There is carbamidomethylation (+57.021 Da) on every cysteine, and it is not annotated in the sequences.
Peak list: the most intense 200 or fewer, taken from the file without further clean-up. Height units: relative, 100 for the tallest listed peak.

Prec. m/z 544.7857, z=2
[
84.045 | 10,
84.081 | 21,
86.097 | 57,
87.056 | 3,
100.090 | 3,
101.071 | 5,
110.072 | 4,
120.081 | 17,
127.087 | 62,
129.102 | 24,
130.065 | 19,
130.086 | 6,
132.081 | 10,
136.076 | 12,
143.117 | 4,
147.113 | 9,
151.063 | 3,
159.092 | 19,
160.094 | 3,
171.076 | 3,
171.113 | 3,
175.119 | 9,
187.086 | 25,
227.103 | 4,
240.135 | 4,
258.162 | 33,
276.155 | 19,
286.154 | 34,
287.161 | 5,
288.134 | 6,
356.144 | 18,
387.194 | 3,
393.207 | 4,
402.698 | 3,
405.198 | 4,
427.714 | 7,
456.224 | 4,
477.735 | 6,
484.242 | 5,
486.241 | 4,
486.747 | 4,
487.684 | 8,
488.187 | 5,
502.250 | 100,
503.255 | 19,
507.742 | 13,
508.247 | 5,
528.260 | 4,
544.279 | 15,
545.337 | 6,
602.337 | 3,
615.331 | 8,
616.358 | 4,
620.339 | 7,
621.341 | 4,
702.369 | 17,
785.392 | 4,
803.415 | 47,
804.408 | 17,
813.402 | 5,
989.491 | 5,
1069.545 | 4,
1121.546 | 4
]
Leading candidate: VWTSIPEEK, probability 0.99
PTMs: none
Calculated monoisotopic mass: 1087.5550 Da
Precursor error: +1.7 ppm
Cleavages seen: 8 of 8
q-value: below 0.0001
Source protein: DinB-like domain-containing protein (BATR1942_00360, A0ABN3Z8P8)
Protein positions: 21-29
Protein's organism: Bacillus atrophaeus
Labelled peaks:
502.250: y4
86.097: immonium L/I
803.415: y7
286.154: b2
258.162: a2
129.102: y1-18
84.081: immonium K-17
503.255: y4 M+1
159.092: immonium W
276.155: y2
356.144: int PEE
702.369: y6
84.045: immonium E-18
147.113: y1
615.331: y5
130.086: y1-17
288.134: int WT
484.242: y4-18
989.491: y8
813.402: b7
486.747: y8-18^2 M+1
405.198: y3
486.241: y8-18^2
227.103: int PE
393.207: y7-18^2
456.224: b4-18
785.392: y7-18
160.094: immonium W M+1

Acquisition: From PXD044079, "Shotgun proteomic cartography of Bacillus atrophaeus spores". This sample is of Bacillus atrophaeus ATCC 9372 origin. The sample: strain: ATCC 9372; material: spores; extract: SDS-PAGE single band, trypsin digest. Protein digestion was performed with trypsin. The data come from Q Exactive HF.